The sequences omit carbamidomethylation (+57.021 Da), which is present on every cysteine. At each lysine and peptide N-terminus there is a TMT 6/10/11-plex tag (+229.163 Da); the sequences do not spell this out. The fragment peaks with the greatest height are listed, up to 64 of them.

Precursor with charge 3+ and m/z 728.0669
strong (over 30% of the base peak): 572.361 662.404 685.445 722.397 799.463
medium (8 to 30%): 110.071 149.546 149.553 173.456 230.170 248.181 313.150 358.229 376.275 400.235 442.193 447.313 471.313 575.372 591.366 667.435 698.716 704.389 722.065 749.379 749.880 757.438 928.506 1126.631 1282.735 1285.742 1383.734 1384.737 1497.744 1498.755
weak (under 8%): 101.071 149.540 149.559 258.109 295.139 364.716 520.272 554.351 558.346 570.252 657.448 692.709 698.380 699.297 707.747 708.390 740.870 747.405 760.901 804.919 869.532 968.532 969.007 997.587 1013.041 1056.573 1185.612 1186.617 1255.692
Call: QITIPSQEQEHSQKA - 0.99
Mods: only the fixed ones | Molecular formula: C88[13C]8H158N24[15N]2O31 | Error: -0.3 ppm | Explained intensity: 77% | Bond coverage: 12 of 14 | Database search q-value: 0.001 | Protein match: Semenogelin-1 (SEMG1, P04279) | Location: 329-343 | Neutral mass: 2181.179 Da | Cleavage: one end was not made by the enzyme | Order not shown by the fragments: P5-S6, K14-A15
Marked peaks:
- 447.313: y2
- 575.372: y3
- 662.404: y4
- 799.463: y5
- 400.235: y5(2+)
- 928.506: y6
- 1056.573: y7
- 1185.612: y8
- 1497.744: y11
- 749.379: y11(2+)
- 358.229: b1
- 471.313: b2
- 572.361: b3
- 685.445: b4
- 869.532: b6
- 997.587: b7
- 1126.631: b8
- 1383.734: b10
- 760.901: b11(2+)
- 558.346: y3-17
- 520.272: y7-17(2+)
- 740.870: y11-17(2+)
- 554.351: b3-18
- 667.435: b4-18
- 657.448: a4
- 722.065: prec-18(3+)
- 722.397: prec-17(3+)
- 258.109: internal QE
- 295.139: internal PSQ-18
- 313.150: internal PSQ
- 442.193: internal PSQE
- 570.252: internal PSQEQ
- 699.297: internal PSQEQE
- 101.071: imm(Q)
- 110.071: imm(H)
- 230.170: tag ion
- 749.880: y11(2+) isotope
- 1186.617: y8 isotope
- 1384.737: b10 isotope
- 1498.755: y11 isotope

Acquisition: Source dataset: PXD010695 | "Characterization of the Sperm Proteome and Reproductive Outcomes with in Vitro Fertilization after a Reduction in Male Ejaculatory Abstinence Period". The analysed material came from Homo sapiens. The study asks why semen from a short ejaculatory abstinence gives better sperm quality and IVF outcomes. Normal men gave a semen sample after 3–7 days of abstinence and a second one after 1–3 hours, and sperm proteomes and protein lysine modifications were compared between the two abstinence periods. Proteins were proteolysed with trypsin. The peptide ions were fragmented by HCD; the mass spectrometer was Orbitrap Fusion.